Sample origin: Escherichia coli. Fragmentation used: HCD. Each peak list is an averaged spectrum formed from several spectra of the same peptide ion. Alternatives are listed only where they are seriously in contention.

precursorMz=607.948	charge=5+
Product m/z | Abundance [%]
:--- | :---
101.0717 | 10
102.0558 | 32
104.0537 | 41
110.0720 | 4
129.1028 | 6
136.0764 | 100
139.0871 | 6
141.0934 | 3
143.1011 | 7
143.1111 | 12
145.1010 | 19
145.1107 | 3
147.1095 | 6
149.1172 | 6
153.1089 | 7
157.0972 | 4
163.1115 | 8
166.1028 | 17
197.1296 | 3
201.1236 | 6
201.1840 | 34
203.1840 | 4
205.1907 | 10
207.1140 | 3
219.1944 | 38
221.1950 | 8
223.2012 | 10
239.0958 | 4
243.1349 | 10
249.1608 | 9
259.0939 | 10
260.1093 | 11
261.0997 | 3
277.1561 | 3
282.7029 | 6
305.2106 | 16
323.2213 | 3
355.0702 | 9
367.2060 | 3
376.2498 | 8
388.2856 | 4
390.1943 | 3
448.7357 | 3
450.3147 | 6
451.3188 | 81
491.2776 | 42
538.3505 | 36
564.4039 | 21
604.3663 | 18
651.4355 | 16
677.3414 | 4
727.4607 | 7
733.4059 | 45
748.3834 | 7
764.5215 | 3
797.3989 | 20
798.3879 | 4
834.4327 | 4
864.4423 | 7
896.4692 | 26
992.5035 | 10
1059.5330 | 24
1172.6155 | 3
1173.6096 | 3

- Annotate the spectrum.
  {"136.0764": "Imm-Y", "451.3188": "y1+", "733.4059": "b4+", "491.2776": "b2+", "104.0537": "Imm-M", "102.0558": "Imm-E", "564.4039": "y2+", "604.3663": "b3+", "305.2106": "cleaved tag", "260.1093": "internal MQ", "101.0717": "Imm-Q", "243.1349": "internal LE", "259.0939": "internal EE", "992.5035": "b6+", "249.1608": "internal YL-CO", "376.2498": "b1+", "864.4423": "b5+", "727.4607": "y3+", "282.7029": "y2++", "201.1236": "internal SL", "277.1561": "internal YL"}

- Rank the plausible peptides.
  (itraq8)-ADLEMQIESLK(itraq8)EELAYLK(itraq8)
How sure: 99%

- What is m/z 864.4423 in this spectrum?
  m/z: 864.4423 | Ion: b5+ | Description: the first 5 residues (ADLEM), charge 1+

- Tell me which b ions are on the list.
  b1, b2, b3, b4, b5 and b6.